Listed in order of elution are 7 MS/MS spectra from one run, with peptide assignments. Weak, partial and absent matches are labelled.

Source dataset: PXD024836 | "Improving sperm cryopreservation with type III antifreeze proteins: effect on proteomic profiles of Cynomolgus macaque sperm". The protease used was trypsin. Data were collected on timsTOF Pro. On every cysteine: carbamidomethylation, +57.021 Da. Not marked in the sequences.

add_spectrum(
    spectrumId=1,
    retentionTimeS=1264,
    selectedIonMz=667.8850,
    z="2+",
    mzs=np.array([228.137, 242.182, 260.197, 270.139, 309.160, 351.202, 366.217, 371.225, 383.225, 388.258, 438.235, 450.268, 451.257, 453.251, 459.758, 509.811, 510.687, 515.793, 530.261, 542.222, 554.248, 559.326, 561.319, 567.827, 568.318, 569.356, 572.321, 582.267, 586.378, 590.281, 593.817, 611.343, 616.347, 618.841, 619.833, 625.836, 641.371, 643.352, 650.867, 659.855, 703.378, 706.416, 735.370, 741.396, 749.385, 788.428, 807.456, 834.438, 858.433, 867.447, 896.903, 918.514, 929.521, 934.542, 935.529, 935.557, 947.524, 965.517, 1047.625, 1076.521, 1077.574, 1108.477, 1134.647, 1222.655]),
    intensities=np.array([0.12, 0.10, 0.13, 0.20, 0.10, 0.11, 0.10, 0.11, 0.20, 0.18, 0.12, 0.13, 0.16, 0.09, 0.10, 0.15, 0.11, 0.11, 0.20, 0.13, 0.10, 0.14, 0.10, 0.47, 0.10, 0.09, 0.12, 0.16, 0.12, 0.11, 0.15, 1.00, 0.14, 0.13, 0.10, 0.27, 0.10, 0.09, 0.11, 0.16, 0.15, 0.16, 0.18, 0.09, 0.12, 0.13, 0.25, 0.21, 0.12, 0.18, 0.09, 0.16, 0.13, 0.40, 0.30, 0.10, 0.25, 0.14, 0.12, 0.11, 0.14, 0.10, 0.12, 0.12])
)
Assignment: LSSLQT(-h2o)HVVQLK
Est. probability: 0.80
Competing matches: something else, 0.20
Precursor neutral mass: 1333.755 Da
What each peak is: [(260.20, "y2"), (388.26, "y3"), (586.38, "y5"), (934.54, "y8"), (1047.63, "y9"), (1134.65, "y10"), (567.83, "y10^2+"), (611.34, "y11^2+"), (749.39, "b7"), (947.52, "b9"), (371.23, "y3-17"), (569.36, "y5-17"), (706.42, "y6-17"), (515.79, "y9-17^2+"), (559.33, "y10-17^2+"), (270.14, "b3-18"), (383.23, "b4-18"), (929.52, "b9-18")]

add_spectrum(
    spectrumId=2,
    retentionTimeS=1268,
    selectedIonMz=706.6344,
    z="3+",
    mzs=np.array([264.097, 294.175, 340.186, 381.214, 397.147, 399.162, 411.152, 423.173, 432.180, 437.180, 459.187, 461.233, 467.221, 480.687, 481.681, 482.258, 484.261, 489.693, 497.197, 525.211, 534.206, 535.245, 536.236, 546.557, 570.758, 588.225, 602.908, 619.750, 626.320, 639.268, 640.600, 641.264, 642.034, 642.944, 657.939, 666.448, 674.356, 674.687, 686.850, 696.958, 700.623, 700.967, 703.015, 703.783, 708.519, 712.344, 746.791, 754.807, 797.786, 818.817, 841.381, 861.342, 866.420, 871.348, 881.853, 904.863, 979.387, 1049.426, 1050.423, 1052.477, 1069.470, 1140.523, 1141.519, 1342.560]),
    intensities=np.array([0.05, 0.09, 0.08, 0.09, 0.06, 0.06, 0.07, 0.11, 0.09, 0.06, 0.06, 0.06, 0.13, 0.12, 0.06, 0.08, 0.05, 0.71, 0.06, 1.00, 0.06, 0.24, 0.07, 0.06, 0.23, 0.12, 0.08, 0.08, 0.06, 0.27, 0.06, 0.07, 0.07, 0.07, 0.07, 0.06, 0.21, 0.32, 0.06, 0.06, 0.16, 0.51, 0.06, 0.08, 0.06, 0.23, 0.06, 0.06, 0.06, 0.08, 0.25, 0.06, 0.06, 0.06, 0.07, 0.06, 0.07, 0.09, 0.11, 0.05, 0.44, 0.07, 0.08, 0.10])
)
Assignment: QNLEGD(-h2o)HSDAPMETETSFK
Est. probability: 0.50
Competing matches: QNLE(-h2o)GDHSDAPMETETSFK, 0.30; QNLEGDHS(-h2o)DAPMETETSFK, 0.05; something else, 0.15
Same sequence; the site is what is uncertain.
Precursor neutral mass: 2116.881 Da
What each peak is (top candidate): [(294.18, "y2"), (381.21, "y3"), (482.26, "y4"), (712.34, "y6"), (841.38, "y7"), (1069.47, "y9"), (535.25, "y9^2+"), (1140.52, "y10"), (570.76, "y10^2+"), (1342.56, "y12"), (881.85, "y16^2+"), (639.27, "b6"), (432.18, "b8^2+"), (489.69, "b9^2+"), (1049.43, "b10"), (525.21, "b10^2+"), (703.78, "b13^2+"), (818.82, "b15^2+"), (619.75, "y11-17^2+"), (467.22, "b4-18"), (423.17, "b8-18^2+"), (480.69, "b9-18^2+"), (700.62, "p-18^3+"), (700.97, "p-17^3+"), (459.19, "int(PMET)"), (588.23, "int(PMETE)"), (1050.42, "b10 M+1"), (1141.52, "y10 M+1")]

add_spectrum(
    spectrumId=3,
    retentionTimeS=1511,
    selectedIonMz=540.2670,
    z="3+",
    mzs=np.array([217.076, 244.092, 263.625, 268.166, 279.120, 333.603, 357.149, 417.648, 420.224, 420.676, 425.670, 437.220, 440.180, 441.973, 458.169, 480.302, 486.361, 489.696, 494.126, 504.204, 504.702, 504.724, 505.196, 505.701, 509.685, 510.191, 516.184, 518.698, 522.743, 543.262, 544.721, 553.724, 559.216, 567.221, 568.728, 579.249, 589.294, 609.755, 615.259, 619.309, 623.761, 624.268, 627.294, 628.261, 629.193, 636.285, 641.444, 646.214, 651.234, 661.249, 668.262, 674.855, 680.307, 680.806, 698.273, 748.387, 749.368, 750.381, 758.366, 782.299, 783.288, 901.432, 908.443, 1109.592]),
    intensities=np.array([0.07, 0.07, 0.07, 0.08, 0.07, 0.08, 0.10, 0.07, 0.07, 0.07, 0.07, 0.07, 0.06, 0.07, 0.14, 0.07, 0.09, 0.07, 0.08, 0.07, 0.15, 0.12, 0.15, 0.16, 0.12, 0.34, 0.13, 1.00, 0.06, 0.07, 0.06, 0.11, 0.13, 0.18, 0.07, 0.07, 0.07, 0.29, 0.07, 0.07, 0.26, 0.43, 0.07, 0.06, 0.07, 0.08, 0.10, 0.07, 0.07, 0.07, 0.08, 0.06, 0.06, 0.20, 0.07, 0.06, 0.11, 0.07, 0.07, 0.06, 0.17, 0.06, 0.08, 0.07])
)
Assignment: unknown
Precursor neutral mass: 1617.779 Da

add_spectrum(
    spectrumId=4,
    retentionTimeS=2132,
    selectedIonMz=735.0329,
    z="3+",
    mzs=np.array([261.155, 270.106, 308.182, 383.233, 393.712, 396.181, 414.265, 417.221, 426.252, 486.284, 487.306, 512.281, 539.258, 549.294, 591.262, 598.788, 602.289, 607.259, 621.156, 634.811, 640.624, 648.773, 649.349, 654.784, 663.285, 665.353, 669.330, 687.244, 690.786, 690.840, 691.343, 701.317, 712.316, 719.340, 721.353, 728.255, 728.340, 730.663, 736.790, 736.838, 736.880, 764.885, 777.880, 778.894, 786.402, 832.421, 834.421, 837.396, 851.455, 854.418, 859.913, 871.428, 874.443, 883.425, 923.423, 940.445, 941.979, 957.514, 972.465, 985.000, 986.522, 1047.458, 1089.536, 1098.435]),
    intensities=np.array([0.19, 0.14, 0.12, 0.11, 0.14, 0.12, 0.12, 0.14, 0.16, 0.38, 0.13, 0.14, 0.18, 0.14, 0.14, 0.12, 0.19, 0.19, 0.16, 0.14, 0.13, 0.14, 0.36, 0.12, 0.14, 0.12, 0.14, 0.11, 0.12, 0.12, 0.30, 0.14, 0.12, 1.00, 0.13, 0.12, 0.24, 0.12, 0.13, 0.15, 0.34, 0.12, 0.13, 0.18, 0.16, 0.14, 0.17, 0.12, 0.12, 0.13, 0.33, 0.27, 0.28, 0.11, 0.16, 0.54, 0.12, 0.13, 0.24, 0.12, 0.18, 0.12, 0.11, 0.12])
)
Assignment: HPST(-h2o)SNLLQEQISHYPEIK
Est. probability: 0.35
Competing matches: HPS(-h2o)TSNLLQEQISHYPEIK, 0.25; HPSTS(-h2o)NLLQEQISHYPEIK, 0.25
Same sequence; the site is what is uncertain.
Precursor neutral mass: 2202.077 Da
What each peak is (top candidate): [(486.28, "y4"), (649.35, "y5"), (786.40, "y6"), (393.71, "y6^2+"), (986.52, "y8"), (985.00, "y17^2+"), (719.34, "b7"), (832.42, "b8"), (1089.54, "b10"), (777.88, "b14^2+"), (972.47, "b17^2+"), (701.32, "b7-18"), (691.34, "a7")]

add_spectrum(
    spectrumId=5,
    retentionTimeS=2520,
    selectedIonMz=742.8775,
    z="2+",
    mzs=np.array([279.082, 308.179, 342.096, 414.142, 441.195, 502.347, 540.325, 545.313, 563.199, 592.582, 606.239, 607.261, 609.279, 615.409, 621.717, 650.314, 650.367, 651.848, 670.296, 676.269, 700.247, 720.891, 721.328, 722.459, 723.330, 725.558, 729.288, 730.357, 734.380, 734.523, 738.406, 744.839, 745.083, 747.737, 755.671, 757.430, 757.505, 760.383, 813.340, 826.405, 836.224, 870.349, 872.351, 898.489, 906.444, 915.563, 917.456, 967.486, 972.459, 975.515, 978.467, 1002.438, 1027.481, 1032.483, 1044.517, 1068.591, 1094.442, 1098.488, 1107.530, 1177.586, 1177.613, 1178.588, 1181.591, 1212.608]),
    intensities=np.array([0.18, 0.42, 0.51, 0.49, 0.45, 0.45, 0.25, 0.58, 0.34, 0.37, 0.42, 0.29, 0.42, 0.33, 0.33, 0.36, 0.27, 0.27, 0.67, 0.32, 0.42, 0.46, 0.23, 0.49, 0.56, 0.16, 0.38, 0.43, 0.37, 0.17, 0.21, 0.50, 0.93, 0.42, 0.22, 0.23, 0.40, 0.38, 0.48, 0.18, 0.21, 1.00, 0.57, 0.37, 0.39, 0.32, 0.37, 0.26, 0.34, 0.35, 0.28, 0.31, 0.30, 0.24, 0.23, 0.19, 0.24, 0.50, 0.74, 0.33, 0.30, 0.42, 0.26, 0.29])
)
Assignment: no peptide assigned
Precursor neutral mass: 1483.740 Da

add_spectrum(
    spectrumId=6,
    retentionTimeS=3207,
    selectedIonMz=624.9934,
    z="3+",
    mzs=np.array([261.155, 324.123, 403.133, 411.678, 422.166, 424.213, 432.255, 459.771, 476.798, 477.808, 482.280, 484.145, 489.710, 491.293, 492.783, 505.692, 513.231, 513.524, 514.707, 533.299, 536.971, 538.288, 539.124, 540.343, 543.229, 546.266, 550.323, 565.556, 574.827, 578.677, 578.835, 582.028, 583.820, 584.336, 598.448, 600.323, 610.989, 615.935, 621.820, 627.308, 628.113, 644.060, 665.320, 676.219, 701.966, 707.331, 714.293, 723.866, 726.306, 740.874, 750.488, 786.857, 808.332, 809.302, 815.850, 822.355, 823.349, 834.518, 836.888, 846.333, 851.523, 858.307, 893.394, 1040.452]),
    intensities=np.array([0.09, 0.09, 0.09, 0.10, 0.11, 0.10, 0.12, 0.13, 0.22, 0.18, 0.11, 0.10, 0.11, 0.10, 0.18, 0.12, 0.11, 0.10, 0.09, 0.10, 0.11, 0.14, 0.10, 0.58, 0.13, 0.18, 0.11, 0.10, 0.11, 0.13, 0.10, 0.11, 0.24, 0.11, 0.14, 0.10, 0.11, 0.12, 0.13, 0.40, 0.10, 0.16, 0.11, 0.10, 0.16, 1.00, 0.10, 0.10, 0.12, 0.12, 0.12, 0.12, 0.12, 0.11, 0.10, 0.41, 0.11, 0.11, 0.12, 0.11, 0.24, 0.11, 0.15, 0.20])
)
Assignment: KQGLLPLT(-h2o)FADPADYNK
Est. probability: 0.85
Competing matches: something else, 0.15
Mass error: -10.5 ppm
Precursor neutral mass: 1871.958 Da
What each peak is: [(261.16, "y2"), (424.21, "y3"), (707.33, "y6"), (822.36, "y7"), (411.68, "y7^2+"), (893.39, "y8"), (1040.45, "y9"), (723.87, "y13^2+"), (540.34, "b5"), (750.49, "b7"), (583.82, "b11^2+"), (482.28, "b9-17^2+"), (574.83, "b11-18^2+"), (627.31, "int(PLT(-h2o)FAD)")]

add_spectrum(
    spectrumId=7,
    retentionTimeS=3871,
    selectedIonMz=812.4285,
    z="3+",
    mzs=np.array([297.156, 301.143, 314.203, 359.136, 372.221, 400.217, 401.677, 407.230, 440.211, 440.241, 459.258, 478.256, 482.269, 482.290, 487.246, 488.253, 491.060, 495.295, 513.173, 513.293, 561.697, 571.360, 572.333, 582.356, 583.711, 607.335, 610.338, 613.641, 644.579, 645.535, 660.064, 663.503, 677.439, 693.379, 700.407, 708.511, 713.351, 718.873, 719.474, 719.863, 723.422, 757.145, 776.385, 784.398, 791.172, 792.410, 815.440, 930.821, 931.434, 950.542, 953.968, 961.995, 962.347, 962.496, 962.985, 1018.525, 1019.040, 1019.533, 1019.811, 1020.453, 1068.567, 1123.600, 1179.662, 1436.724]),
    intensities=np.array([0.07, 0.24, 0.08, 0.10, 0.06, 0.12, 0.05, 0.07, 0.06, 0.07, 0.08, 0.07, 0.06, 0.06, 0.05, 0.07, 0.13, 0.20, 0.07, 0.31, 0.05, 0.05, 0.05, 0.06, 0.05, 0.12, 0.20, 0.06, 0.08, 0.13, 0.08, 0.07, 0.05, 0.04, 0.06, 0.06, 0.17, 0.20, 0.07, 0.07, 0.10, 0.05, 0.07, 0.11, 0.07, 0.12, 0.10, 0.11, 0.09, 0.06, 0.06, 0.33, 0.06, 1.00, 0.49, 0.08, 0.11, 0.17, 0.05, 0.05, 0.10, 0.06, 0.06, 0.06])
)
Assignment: TAQVLPFLEPCTQQVLGAHIGR
Est. probability: 0.90
Mass error: -6.3 ppm
Precursor neutral mass: 2434.264 Da
What each peak is: [(482.29, "y4"), (610.34, "y6"), (723.42, "y7"), (950.54, "y9"), (1179.66, "y11"), (1436.72, "y13"), (718.87, "y13^2+"), (962.00, "y17^2+"), (1018.53, "y18^2+"), (301.14, "b3"), (400.22, "b4"), (513.29, "b5"), (297.16, "y6-17^2+"), (1123.60, "y20-17^2+"), (495.30, "b5-18"), (372.22, "a4"), (359.14, "int(PCT)")]